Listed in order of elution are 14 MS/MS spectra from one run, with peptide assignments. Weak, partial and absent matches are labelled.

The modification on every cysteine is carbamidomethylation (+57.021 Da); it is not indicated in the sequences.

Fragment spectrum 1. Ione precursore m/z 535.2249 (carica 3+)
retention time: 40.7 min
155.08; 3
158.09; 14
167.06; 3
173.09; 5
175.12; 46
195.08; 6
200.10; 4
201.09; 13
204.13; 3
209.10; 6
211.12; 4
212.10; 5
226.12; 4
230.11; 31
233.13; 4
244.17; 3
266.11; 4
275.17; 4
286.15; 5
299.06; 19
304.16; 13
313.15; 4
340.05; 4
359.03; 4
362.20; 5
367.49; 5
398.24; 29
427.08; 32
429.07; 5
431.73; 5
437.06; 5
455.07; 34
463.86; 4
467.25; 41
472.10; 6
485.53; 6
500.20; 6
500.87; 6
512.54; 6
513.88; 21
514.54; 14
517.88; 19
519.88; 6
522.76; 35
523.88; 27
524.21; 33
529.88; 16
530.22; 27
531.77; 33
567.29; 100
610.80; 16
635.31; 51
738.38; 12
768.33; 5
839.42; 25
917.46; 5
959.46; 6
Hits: unknown

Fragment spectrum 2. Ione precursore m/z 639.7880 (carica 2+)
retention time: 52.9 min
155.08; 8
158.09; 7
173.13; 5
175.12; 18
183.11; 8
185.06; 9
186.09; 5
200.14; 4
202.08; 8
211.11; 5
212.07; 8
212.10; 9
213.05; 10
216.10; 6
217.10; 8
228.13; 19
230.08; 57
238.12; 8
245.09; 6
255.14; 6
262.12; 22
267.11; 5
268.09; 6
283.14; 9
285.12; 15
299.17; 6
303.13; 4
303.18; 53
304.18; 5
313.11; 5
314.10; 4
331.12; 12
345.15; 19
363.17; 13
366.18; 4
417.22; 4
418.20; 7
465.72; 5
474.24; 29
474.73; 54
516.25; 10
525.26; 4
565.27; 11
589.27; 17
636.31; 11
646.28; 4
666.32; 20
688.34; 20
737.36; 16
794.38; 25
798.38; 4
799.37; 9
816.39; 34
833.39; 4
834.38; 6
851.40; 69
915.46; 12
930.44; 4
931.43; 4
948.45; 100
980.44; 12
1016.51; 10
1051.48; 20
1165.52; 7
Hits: none found
Part of the spectrum fits: FNTVQVDGNQR/2 at m/z 639.31, with y1 175.12, b2 262.12, y2 303.18, b3 363.17, y4 474.24, y5 589.27, y6 688.34, y7 816.39, y8 915.46, y9 1016.51

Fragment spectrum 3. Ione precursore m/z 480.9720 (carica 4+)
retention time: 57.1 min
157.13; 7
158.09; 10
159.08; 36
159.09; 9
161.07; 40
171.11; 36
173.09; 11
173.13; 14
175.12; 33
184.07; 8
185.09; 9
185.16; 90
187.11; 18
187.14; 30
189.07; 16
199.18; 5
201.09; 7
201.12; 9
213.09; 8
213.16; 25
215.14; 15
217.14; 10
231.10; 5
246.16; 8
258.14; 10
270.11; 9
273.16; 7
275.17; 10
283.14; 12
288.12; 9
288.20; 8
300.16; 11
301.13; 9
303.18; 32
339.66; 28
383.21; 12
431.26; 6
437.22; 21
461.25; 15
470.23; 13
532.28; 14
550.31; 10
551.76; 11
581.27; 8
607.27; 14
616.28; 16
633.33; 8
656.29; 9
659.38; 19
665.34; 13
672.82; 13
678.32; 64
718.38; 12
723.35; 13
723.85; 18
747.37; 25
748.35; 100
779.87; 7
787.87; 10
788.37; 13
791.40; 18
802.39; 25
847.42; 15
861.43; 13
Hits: not identified

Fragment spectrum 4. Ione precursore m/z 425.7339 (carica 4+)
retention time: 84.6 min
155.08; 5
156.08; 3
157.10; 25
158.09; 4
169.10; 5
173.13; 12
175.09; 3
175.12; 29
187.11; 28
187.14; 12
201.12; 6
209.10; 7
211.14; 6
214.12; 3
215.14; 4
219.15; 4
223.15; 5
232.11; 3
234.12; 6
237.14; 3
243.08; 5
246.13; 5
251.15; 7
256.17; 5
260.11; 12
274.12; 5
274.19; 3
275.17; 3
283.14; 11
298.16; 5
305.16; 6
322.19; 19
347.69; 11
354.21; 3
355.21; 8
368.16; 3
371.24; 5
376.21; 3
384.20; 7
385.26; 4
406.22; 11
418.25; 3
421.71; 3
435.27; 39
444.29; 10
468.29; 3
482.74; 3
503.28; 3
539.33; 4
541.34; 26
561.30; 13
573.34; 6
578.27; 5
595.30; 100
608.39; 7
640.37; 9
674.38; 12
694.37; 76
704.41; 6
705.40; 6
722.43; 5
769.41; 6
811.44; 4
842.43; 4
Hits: unassigned

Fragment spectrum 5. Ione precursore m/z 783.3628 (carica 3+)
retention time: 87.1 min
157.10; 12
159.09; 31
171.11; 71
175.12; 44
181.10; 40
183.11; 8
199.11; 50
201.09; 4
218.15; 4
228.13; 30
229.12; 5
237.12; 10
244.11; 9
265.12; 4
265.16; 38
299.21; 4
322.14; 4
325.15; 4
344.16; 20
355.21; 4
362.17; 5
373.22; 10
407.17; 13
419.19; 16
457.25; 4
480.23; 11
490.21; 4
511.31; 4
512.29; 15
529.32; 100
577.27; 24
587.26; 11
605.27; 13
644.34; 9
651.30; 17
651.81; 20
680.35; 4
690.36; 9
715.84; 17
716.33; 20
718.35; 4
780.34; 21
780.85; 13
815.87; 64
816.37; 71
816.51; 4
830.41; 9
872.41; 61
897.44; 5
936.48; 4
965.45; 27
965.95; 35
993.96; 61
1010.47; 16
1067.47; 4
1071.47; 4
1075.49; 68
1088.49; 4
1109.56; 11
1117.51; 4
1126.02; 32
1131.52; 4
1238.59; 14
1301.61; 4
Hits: no reliable match

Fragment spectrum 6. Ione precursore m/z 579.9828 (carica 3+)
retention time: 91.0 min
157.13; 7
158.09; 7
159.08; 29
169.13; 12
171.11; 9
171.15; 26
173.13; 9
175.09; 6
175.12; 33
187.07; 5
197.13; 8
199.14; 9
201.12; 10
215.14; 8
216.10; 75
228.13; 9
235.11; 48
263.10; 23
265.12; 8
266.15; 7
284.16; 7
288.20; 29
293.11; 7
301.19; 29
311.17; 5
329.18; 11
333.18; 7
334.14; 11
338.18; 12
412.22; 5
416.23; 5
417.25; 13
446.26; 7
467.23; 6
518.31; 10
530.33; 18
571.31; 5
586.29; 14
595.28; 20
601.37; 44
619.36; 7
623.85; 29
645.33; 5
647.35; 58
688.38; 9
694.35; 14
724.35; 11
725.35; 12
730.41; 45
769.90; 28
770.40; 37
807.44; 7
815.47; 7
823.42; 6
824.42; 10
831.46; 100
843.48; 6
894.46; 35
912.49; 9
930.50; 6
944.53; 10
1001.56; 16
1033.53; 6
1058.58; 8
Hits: no reliable match

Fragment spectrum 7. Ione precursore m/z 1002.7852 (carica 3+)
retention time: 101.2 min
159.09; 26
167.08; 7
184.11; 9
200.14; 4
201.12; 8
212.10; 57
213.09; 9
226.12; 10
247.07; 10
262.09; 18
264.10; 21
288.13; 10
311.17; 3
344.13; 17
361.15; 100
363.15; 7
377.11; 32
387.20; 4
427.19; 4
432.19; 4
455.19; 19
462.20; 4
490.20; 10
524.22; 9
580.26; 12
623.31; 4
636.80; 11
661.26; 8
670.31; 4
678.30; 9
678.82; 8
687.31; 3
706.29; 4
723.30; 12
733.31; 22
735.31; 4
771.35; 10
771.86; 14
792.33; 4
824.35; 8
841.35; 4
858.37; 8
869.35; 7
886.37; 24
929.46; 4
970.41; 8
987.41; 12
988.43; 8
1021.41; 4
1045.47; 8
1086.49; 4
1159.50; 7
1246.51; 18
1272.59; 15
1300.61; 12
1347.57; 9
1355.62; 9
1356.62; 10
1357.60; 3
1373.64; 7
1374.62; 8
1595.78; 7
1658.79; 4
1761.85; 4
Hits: no reliable match
Part of the spectrum fits: TCDIKDPSQNITWVTPQGGDGPNYPNM/3 at m/z 1002.45, with b2 262.09, y2 264.10, y3 361.15, b3 377.11, b4 490.20, y4 524.22, y6 735.31, y7 792.33, y10 1021.41, b10 1159.50, y12 1246.51, b11 1272.59, b12 1373.64, b14 1658.79

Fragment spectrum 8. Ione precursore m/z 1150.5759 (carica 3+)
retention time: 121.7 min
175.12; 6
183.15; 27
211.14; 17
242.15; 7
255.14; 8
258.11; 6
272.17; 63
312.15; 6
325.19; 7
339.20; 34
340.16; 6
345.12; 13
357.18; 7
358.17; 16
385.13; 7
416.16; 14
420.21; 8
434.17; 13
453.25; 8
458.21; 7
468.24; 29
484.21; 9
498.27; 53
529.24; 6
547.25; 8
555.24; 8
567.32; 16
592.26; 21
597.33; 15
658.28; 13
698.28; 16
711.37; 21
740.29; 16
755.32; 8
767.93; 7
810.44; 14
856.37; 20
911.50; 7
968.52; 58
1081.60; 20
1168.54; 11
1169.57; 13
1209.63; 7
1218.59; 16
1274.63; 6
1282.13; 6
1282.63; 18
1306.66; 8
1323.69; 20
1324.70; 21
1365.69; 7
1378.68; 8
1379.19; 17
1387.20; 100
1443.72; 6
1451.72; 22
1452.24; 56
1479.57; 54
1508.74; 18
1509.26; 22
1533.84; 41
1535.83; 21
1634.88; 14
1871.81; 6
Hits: unidentified

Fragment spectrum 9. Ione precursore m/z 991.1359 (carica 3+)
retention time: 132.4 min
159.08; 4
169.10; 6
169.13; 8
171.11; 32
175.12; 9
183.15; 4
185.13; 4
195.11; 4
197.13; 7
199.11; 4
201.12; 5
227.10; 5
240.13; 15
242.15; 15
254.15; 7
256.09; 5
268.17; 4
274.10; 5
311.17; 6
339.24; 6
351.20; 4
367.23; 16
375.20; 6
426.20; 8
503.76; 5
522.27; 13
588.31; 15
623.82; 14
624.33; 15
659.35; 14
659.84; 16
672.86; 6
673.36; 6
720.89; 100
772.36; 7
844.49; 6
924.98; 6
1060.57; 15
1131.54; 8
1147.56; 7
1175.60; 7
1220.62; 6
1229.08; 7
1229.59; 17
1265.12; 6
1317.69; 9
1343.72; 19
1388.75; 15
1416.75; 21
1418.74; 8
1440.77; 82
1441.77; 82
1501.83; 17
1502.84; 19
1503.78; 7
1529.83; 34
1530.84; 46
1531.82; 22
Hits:
- GLASDAPVGLIQFDSHTDLFDSYFGGNK [90%]
Mods: none
Precursor error: -6.0 ppm
Explained intensity: 14%
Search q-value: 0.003
Labelled peaks:
mz,ion
375.20,y4
522.27,y5
772.36,y7
1147.56,y10
1229.08,y22^2
171.11,b2
242.15,b3
311.17,b4-18
426.20,b5-18
1229.59,y22^2 isotope
Probable second peptide in the scan: AAPAPEPERVEVAVIPPSVTDTLAELAAR/3 at m/z 990.54, with y1 175.12, b3 240.13, y8 844.49, y10 1060.57, b13 1317.69, y13 1343.72, b14 1416.75, y14 1440.77, b15 1529.83

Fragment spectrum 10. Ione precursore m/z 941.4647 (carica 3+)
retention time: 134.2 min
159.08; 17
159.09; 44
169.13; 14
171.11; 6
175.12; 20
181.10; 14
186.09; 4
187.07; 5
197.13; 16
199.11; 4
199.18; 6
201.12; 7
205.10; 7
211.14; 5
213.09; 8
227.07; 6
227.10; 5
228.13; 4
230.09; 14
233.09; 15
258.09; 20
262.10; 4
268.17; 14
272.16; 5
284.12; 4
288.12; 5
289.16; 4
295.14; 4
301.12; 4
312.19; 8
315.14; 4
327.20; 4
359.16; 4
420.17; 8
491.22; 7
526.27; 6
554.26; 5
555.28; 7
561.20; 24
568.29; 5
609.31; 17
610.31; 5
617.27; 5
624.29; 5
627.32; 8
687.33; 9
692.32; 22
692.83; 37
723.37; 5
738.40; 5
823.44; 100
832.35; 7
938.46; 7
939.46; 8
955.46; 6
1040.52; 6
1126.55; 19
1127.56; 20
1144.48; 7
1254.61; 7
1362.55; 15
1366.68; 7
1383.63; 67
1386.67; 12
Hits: no confident match

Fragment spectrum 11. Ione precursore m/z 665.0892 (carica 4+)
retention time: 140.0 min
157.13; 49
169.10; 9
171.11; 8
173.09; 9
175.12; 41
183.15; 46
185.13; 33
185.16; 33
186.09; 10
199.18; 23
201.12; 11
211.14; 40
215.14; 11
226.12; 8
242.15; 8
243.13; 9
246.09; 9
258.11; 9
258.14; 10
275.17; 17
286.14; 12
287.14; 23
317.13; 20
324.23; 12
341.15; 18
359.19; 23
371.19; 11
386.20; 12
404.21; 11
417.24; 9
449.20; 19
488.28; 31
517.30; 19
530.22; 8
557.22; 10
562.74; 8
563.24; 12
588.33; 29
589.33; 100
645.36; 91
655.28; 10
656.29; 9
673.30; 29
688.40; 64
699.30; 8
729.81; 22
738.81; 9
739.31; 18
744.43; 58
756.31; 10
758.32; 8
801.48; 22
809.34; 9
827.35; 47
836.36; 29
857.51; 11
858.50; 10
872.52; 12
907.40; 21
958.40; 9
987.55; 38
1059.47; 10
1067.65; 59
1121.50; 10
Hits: no reliable match
Part of the spectrum fits: VGCAADVYAVDALVTAIER/3 at m/z 665.01, with y1 175.12, b3 317.13, y3 417.24, y4 488.28, y5 589.33, b7 673.30, y6 688.40, y7 801.48, b8 836.36, y8 872.52, b9 907.40, y9 987.55, b11 1121.50

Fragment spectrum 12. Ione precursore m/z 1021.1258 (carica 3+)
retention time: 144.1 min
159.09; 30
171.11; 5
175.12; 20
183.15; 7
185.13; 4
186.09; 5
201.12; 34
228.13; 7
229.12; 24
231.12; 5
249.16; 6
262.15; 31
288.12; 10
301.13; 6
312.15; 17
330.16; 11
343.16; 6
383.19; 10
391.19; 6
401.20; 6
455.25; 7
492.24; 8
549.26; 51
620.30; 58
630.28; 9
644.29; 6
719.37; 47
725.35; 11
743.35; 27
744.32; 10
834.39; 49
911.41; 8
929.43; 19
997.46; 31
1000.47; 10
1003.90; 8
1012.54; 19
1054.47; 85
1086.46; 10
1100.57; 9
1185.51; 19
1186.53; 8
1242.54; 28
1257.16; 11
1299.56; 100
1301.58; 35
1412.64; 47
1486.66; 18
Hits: none found

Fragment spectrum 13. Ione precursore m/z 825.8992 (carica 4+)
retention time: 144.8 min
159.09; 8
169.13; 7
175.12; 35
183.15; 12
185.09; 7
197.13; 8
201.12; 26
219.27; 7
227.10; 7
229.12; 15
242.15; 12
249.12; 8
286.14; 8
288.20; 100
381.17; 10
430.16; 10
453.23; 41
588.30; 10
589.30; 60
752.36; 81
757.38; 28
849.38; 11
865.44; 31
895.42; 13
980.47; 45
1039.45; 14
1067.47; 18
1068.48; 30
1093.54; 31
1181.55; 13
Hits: unassigned

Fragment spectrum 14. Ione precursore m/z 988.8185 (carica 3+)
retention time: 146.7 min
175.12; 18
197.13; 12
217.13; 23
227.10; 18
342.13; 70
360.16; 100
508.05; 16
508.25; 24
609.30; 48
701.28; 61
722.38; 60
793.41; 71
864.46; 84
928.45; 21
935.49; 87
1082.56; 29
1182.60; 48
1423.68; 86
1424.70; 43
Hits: unknown

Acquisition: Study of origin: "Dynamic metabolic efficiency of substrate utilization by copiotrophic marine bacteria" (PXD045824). Species in the dataset: Alteromonas macleodii and Ruegeria pomeroyi DSS-3. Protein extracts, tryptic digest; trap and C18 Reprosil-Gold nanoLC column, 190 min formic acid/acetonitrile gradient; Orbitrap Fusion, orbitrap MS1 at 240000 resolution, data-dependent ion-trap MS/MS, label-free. Recorded for this sample: strain: DSS-3; material: cells; medium: acetate. Digestion enzyme: trypsin. Data acquired on Orbitrap Fusion.